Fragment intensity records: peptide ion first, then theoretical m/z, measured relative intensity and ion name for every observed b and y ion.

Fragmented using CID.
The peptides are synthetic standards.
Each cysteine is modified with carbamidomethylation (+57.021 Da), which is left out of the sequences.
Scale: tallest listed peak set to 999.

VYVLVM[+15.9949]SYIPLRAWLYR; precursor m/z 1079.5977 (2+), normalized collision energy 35
1. 708.38 / 999 <y5>
2. 1984.08 / 671 <b16>
3. 719.40 / 627 <y11 2+>
4. 675.89 / 614 <y10 2+>
5. 948.53 / 612 <y15 2+>
6. 475.29 / 505 <b4>
7. 637.35 / 422 <y4>
8. 1521.85 / 362 <b13>
9. 594.36 / 360 <y9 2+>
10. 977.57 / 345 <y7>
11. 362.21 / 322 <b3>
12. 971.49 / 312 <b8>
13. 808.43 / 272 <b7>
14. 899.00 / 263 <y14 2+>
15. 761.43 / 251 <b13 2+>
16. 574.36 / 248 <b5>
17. 1707.93 / 246 <b14>
18. 1450.81 / 213 <b12>
19. 1187.70 / 213 <y9>
20. 864.48 / 206 <y6>
21. 1181.63 / 201 <b10>
22. 1821.01 / 200 <b15>
23. 992.54 / 198 <b16 2+>
24. 451.27 / 194 <y3>
25. 1437.80 / 192 <y11>
26. 842.46 / 189 <y13 2+>
27. 792.92 / 187 <y12 2+>
28. 725.91 / 153 <b12 2+>
29. 721.40 / 144 <b6>
30. 338.18 / 125 <y2>
31. 1350.77 / 105 <y10>
32. 1084.57 / 97 <b9>
33. 1584.84 / 75 <y12>
34. 1683.90 / 55 <y13>
35. 1294.71 / 44 <b11>
36. 1074.62 / 28 <y8>
37. 1796.99 / 18 <y14>
38. 1896.06 / 8 <y15>

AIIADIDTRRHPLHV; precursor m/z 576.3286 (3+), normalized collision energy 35
1. 771.93 / 999 <y13 2+>
2. 715.39 / 386 <y12 2+>
3. 736.92 / 138 <b13 2+>
4. 679.87 / 103 <y11 2+>
5. 680.38 / 103 <b12 2+>
6. 805.45 / 88 <b14 2+>
7. 622.35 / 85 <y10 2+>
8. 508.30 / 84 <y8 2+>
9. 631.85 / 31 <b11 2+>
10. 185.13 / 31 <b2>
11. 255.15 / 22 <y2>
12. 484.28 / 17 <b5>
13. 298.21 / 16 <b3>
14. 465.28 / 15 <y4>
15. 563.32 / 12 <b10 2+>
16. 712.39 / 11 <b7>
17. 565.81 / 11 <y9 2+>
18. 369.25 / 9 <b4>
19. 485.27 / 9 <b9 2+>
20. 828.47 / 6 <y14 2+>
21. 813.44 / 4 <b8>
22. 602.34 / 3 <y5>
23. 758.44 / 3 <y6>
24. 379.72 / 2 <y6 2+>
25. 597.36 / 2 <b6>
26. 233.14 / 2 <y4 2+>
27. 368.23 / 2 <y3>
28. 1015.59 / 1 <y8>
29. 969.54 / 1 <b9>
30. 1125.64 / 1 <b10>
31. 914.54 / 1 <y7>

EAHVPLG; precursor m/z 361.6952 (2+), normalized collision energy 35
1. 324.18 / 999 <b6 2+>
2. 647.35 / 141 <b6>
3. 534.27 / 69 <b5>
4. 437.21 / 66 <b4>
5. 286.18 / 64 <y3>
6. 267.64 / 27 <b5 2+>
7. 189.12 / 25 <y2>
8. 338.15 / 19 <b3>
9. 385.24 / 10 <y4>
10. 522.30 / 6 <y5>
11. 201.09 / 2 <b2>
12. 593.34 / 1 <y6>
13. 219.11 / 1 <b4 2+>
14. 297.17 / 1 <y6 2+>

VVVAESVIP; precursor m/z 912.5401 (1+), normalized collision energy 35
1. 797.48 / 999 <b8>
2. 684.39 / 187 <b7>
3. 813.47 / 50 <y8>
4. 498.29 / 31 <b5>
5. 585.32 / 26 <b6>
6. 714.40 / 4 <y7>
7. 615.33 / 2 <y6>

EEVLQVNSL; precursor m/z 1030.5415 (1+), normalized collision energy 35
1. 899.45 / 999 <b8>
2. 698.37 / 343 <b6>
3. 673.39 / 163 <y6>
4. 560.30 / 138 <y5>
5. 812.41 / 131 <b7>
6. 599.30 / 120 <b5>
7. 772.46 / 68 <y7>
8. 358.16 / 39 <b3>
9. 471.24 / 37 <b4>
10. 901.50 / 11 <y8>
11. 333.18 / 9 <y3>
12. 432.25 / 6 <y4>

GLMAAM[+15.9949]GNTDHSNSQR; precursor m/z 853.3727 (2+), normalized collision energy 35
1. 1115.46 / 999 <b11>
2. 1115.48 / 999 <y10>
3. 728.34 / 829 <y6>
4. 591.26 / 453 <b6>
5. 591.28 / 453 <y5>
6. 843.37 / 437 <y7>
7. 702.80 / 376 <y13 2+>
8. 768.32 / 343 <y14 2+>
9. 667.28 / 236 <y12 2+>
10. 978.40 / 230 <b10>
11. 1262.52 / 229 <y11>
12. 1333.55 / 220 <y12>
13. 631.76 / 219 <y11 2+>
14. 944.42 / 206 <y8>
15. 824.86 / 188 <y15 2+>
16. 1058.46 / 174 <y9>
17. 504.25 / 135 <y4>
18. 390.21 / 120 <y3>
19. 1531.63 / 110 <b15>
20. 303.18 / 108 <y2>
21. 1202.49 / 81 <b12>
22. 1404.59 / 75 <y13>
23. 762.33 / 61 <b8>
24. 1316.54 / 54 <b13>
25. 302.15 / 46 <b3>
26. 658.77 / 40 <b13 2+>
27. 766.32 / 31 <b15 2+>
28. 444.23 / 27 <b5>
29. 529.73 / 12 <y9 2+>

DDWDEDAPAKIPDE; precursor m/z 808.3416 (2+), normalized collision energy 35
1. 1256.54 / 999 <b11>
2. 360.14 / 462 <y3>
3. 769.41 / 337 <y7>
4. 847.27 / 223 <b7>
5. 1143.46 / 96 <b10>
6. 473.22 / 93 <y4>
7. 601.32 / 71 <y5>
8. 1015.36 / 55 <b9>
9. 840.45 / 50 <y8>
10. 955.47 / 38 <y9>
11. 661.21 / 35 <b5>
12. 776.24 / 35 <b6>
13. 734.82 / 26 <b13 2+>
14. 693.31 / 24 <y12 2+>
15. 1084.52 / 20 <y10>
16. 263.09 / 19 <y2>
17. 1199.54 / 18 <y11>
18. 677.30 / 17 <b12 2+>
19. 672.36 / 13 <y6>
20. 532.17 / 13 <b4>
21. 417.14 / 9 <b3>
22. 944.33 / 7 <b8>
23. 1468.62 / 6 <b13>
24. 572.23 / 6 <b10 2+>
25. 628.78 / 5 <b11 2+>
26. 750.83 / 2 <y13 2+>
27. 600.27 / 2 <y11 2+>
28. 1385.62 / 1 <y12>
29. 385.21 / 1 <y7 2+>
30. 1353.60 / 1 <b12>
31. 231.06 / 1 <b2>
32. 478.24 / 1 <y9 2+>

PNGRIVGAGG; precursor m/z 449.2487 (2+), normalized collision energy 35
1. 637.38 / 999 <b6>
2. 686.39 / 749 <y8>
3. 383.22 / 673 <b8 2+>
4. 411.73 / 575 <b9 2+>
5. 800.44 / 523 <y9>
6. 765.44 / 520 <b8>
7. 360.19 / 416 <y5>
8. 319.19 / 291 <b6 2+>
9. 261.12 / 255 <y4>
10. 538.31 / 227 <b5>
11. 694.40 / 226 <b7>
12. 212.10 / 215 <b2>
13. 473.27 / 201 <y6>
14. 425.23 / 144 <b4>
15. 133.06 / 137 <y2>
16. 347.70 / 123 <b7 2+>
17. 204.10 / 75 <y3>
18. 269.12 / 47 <b3>
19. 269.66 / 47 <b5 2+>
20. 629.37 / 39 <y7>
21. 400.72 / 24 <y9 2+>
22. 315.19 / 20 <y7 2+>
23. 822.46 / 19 <b9>

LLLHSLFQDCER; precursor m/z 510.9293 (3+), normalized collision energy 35
1. 652.81 / 999 <y10 2+>
2. 579.22 / 839 <y4>
3. 707.28 / 354 <y5>
4. 476.78 / 331 <b8 2+>
5. 477.32 / 330 <b4>
6. 427.68 / 303 <y6 2+>
7. 354.14 / 243 <y5 2+>
8. 824.50 / 240 <b7>
9. 709.35 / 228 <y11 2+>
10. 464.19 / 219 <y3>
11. 677.43 / 210 <b6>
12. 227.18 / 146 <b2>
13. 534.30 / 142 <b9 2+>
14. 412.76 / 139 <b7 2+>
15. 678.83 / 117 <b11 2+>
16. 290.11 / 77 <y4 2+>
17. 304.16 / 73 <y2>
18. 596.26 / 52 <y9 2+>
19. 854.35 / 49 <y6>
20. 339.22 / 44 <b6 2+>
21. 175.12 / 40 <y1>
22. 564.35 / 38 <b5>
23. 952.56 / 35 <b8>
24. 614.31 / 30 <b10 2+>
25. 527.73 / 20 <y8 2+>
26. 1054.46 / 17 <y8>
27. 232.60 / 15 <y3 2+>
28. 340.26 / 13 <b3>
29. 239.16 / 7 <b4 2+>
30. 1067.59 / 7 <b9>
31. 967.43 / 4 <y7>
32. 1227.62 / 1 <b10>

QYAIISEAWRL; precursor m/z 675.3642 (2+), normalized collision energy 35
1. 609.82 / 999 <b10 2+>
2. 761.39 / 579 <y6>
3. 874.48 / 454 <y7>
4. 545.32 / 257 <y4>
5. 611.33 / 250 <y10 2+>
6. 1058.60 / 153 <y9>
7. 381.20 / 142 <y6 2+>
8. 288.20 / 141 <y2>
9. 476.25 / 117 <b4>
10. 474.28 / 116 <y3>
11. 987.56 / 112 <y8>
12. 589.33 / 105 <b5>
13. 363.17 / 101 <b3>
14. 876.45 / 77 <b8>
15. 292.13 / 58 <b2>
16. 805.41 / 51 <b7>
17. 1062.53 / 50 <b9>
18. 494.28 / 49 <y8 2+>

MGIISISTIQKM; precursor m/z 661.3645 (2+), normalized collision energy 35
1. 907.49 / 999 <y8>
2. 707.38 / 727 <y6>
3. 302.15 / 419 <b3>
4. 1020.58 / 416 <y9>
5. 1044.58 / 380 <b10>
6. 820.46 / 321 <y7>
7. 615.35 / 304 <b6>
8. 620.34 / 291 <y5>
9. 278.15 / 254 <y2>
10. 415.24 / 234 <b4>
11. 502.27 / 140 <b5>
12. 406.21 / 139 <y3>
13. 519.30 / 110 <y4>
14. 916.52 / 98 <b9>
15. 586.84 / 83 <b11 2+>
16. 1172.67 / 70 <b11>
17. 702.39 / 67 <b7>
18. 567.33 / 66 <y10 2+>
19. 803.43 / 54 <b8>
20. 1190.68 / 50 <y11>
21. 595.84 / 46 <y11 2+>
22. 1133.66 / 27 <y10>
23. 189.07 / 25 <b2>
24. 510.79 / 23 <y9 2+>
25. 354.19 / 9 <y6 2+>
26. 454.25 / 7 <y8 2+>

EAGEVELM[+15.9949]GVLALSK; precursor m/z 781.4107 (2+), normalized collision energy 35
1. 1076.60 / 999 <y10>
2. 947.56 / 600 <y9>
3. 687.44 / 583 <y7>
4. 834.48 / 539 <y8>
5. 531.35 / 501 <y5>
6. 1175.67 / 460 <y11>
7. 418.27 / 369 <y4>
8. 1328.68 / 277 <b13>
9. 1031.47 / 205 <b10>
10. 347.23 / 197 <y3>
11. 875.38 / 188 <b8>
12. 1144.56 / 178 <b11>
13. 1215.59 / 169 <b12>
14. 728.35 / 146 <b7>
15. 681.37 / 145 <y13 2+>
16. 234.14 / 136 <y2>
17. 486.22 / 110 <b5>
18. 588.34 / 97 <y11 2+>
19. 387.15 / 94 <b4>
20. 615.26 / 94 <b6>
21. 630.42 / 65 <y6>
22. 1415.71 / 58 <b14>
23. 932.40 / 37 <b9>
24. 716.89 / 34 <y14 2+>
25. 1361.73 / 31 <y13>
26. 474.28 / 25 <y9 2+>
27. 258.11 / 21 <b3>
28. 652.86 / 20 <y12 2+>
29. 1304.71 / 11 <y12>
30. 417.74 / 8 <y8 2+>
31. 1432.77 / 4 <y14>
32. 344.22 / 2 <y7 2+>